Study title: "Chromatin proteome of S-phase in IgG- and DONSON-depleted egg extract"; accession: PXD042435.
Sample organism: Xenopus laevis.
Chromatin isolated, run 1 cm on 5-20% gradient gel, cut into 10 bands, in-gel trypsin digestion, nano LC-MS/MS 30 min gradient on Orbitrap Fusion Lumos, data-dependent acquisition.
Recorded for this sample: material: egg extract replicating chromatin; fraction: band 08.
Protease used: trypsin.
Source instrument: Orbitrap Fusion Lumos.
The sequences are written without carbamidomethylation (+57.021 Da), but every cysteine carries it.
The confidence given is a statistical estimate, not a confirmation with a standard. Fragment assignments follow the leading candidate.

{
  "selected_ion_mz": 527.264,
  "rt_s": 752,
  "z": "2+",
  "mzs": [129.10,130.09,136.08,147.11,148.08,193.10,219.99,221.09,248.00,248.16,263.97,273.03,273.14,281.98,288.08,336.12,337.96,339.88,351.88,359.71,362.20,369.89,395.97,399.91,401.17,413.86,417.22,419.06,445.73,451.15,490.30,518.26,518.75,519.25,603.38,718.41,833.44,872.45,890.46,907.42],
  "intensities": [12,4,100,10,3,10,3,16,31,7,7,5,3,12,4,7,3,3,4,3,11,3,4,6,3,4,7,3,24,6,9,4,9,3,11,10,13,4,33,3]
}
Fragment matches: 129.10 = y(1)-H2O+, 130.09 = y(1)-NH3+, 136.08 = immonium Y, 147.11 = y(1)+, 193.10 = a(2)+, 221.09 = b(2)+, 248.16 = y(2)+, 288.08 = internal-GDD, 336.12 = b(3)+, 359.71 = y(6)++, 362.20 = y(3)+, 401.17 = internal-GDDL, 417.22 = y(7)++, 445.73 = y(8)++, 451.15 = b(4)+, 490.30 = y(4)+, 518.26 = p-H2O++, 518.75 = p-NH3++, 603.38 = y(5)+, 718.41 = y(6)+, 833.44 = y(7)+, 872.45 = y(8)-H2O+, 890.46 = y(8)+, 907.42 = b(8)+
Leading candidate: YGDDLKNTK
Est. probability: 99%
Mods: none | Molecular formula: C45H72N12O17 | Calculated monoisotopic mass: 1052.5138 Da | Bond coverage: 8 of 8 | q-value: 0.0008 | Stretches of unproven order: none